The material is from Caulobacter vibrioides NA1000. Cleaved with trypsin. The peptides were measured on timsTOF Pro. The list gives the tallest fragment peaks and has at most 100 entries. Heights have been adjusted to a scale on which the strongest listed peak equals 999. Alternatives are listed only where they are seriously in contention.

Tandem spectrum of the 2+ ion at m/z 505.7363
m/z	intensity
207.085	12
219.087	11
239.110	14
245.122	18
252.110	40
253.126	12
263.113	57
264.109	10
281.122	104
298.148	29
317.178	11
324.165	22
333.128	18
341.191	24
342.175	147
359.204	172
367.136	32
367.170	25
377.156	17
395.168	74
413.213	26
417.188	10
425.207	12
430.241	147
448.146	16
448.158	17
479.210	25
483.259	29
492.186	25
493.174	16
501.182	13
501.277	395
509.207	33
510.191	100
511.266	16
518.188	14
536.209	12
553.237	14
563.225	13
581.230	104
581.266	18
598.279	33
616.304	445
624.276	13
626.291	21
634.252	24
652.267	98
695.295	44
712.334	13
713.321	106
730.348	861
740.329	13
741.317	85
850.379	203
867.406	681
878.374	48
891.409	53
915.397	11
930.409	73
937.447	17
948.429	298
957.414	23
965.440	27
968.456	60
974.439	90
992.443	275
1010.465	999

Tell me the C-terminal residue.
R (arginine).

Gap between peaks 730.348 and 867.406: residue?
The two peaks differ by 137.058; this matches histidine (H), residue mass 137.059.

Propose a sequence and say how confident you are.
(+42.01)-THNDAAPSR (confidence 99%)

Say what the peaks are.
245.122 [y2-NH3], 252.110 [internal HN], 253.126 [a2], 263.113 [b2-H2O], 281.122 [b2], 341.191 [y3-H2O], 342.175 [y3-NH3], 359.204 [y3], 367.136 [internal HND], 367.170 [a3], 377.156 [b3-H2O], 395.168 [b3], 413.213 [y4-NH3], 430.241 [y4], 492.186 [b4-H2O], 501.277 [y5], 510.191 [b4], 553.237 [a5], 563.225 [b5-H2O], 581.230 [b5], 616.304 [y6], 624.276 [a6], 634.252 [b6-H2O], 652.267 [b6], 712.334 [y7-H2O], 713.321 [y7-NH3], 730.348 [y7], 850.379 [y8-NH3], 867.406 [y8], 1010.465 [precursor]

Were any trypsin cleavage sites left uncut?
None.

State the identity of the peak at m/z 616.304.
It is y6 at m/z 616.304: the last 6 residues (DAAPSR), charge 1+.

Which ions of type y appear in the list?
y3, y4, y5, y6, y7 and y8.